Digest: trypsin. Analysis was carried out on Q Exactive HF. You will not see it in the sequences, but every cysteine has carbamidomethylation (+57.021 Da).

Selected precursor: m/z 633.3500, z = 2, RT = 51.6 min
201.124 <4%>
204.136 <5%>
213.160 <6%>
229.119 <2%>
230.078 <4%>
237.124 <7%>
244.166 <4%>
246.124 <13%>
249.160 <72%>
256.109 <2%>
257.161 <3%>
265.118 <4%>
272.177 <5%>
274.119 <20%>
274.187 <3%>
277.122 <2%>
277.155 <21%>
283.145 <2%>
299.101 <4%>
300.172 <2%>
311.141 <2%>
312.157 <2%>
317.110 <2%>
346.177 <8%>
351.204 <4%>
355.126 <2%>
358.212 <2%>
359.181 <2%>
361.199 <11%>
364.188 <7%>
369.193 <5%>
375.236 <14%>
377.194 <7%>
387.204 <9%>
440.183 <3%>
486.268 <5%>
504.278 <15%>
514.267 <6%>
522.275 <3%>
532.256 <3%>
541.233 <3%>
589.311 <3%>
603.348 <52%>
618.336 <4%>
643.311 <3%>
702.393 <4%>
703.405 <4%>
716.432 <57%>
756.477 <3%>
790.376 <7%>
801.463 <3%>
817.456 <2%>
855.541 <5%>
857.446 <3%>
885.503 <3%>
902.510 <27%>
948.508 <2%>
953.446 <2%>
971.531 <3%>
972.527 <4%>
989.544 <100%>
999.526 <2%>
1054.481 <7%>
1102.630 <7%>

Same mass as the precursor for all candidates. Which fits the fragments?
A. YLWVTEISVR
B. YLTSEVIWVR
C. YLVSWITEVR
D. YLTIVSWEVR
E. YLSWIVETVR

Option E.

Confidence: near certain, 99%
Assignments:
| m/z | ion |
|---|---|
| 274.187 | y2 |
| 375.236 | y3 |
| 504.278 | y4 |
| 603.348 | y5 |
| 716.432 | y6 |
| 902.510 | y7 |
| 989.544 | y8 |
| 1102.630 | y9 |
| 277.155 | b2 |
| 364.188 | b3 |
| 257.161 | y2-17 |
| 358.212 | y3-17 |
| 486.268 | y4-18 |
| 971.531 | y8-18 |
| 346.177 | b3-18 |
| 532.256 | b4-18 |
| 249.160 | a2 |
| 201.124 | int(LS) |
| 213.160 | int(IV) |
| 229.119 | int(VE) |
| 246.124 | int(SW-28) |
| 256.109 | int(SW-18) |
| 272.177 | int(WI-28) |
| 274.119 | int(SW) |
| 300.172 | int(WI) |
| 369.193 | int(LSW-18) |
| 387.204 | int(LSW) |